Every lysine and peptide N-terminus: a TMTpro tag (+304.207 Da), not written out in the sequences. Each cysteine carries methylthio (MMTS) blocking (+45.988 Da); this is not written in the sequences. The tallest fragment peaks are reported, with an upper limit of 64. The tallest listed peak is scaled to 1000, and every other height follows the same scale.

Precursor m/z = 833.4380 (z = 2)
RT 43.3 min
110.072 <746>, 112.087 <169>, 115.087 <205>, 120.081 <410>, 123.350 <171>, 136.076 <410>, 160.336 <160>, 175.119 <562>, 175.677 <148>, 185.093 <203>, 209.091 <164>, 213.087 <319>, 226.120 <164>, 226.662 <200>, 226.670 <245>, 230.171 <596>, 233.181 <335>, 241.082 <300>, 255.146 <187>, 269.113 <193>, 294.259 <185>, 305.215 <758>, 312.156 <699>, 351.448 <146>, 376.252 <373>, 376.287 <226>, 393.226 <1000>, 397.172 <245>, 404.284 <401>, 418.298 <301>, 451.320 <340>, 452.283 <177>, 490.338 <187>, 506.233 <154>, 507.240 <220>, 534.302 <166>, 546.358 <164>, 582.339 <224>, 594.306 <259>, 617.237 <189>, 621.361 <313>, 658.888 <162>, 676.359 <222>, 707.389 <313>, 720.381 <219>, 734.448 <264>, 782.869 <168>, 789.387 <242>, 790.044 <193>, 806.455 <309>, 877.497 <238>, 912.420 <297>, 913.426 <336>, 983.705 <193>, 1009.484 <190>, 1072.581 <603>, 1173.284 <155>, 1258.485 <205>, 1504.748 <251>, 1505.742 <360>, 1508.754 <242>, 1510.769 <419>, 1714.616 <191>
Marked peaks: imm R-17 = 112.087, imm F = 120.081, y1 = 175.119, tag ion = 305.215, y3 = 393.226, int. PSPD = 397.172, b3 = 594.306, b4 = 707.389, y7 = 789.387, b5 = 806.455, b6 = 877.497, y10 = 1072.581
Candidate peptides:
- SSDLVAPSPDAFR [confident]
Chemical formula: C67[13C]7H117N17[15N]2O24
Calculated mass: 1664.8694 Da
Mass error: -4.8 ppm
Share of listed intensity explained: 28%
Cleavages seen: 6 of 12
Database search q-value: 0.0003
Organism: Homo sapiens
Specificity: one end was not made by the enzyme

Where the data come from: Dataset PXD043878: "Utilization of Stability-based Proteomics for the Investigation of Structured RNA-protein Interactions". Biological source: Homo sapiens. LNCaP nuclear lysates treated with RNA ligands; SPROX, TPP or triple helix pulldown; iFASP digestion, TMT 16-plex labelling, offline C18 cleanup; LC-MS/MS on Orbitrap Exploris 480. Recorded for this sample: strain: LNCaP; material: nuclear lysate. Proteolysis: trypsin. Recorded with HCD fragmentation (instrument: Orbitrap Exploris 480).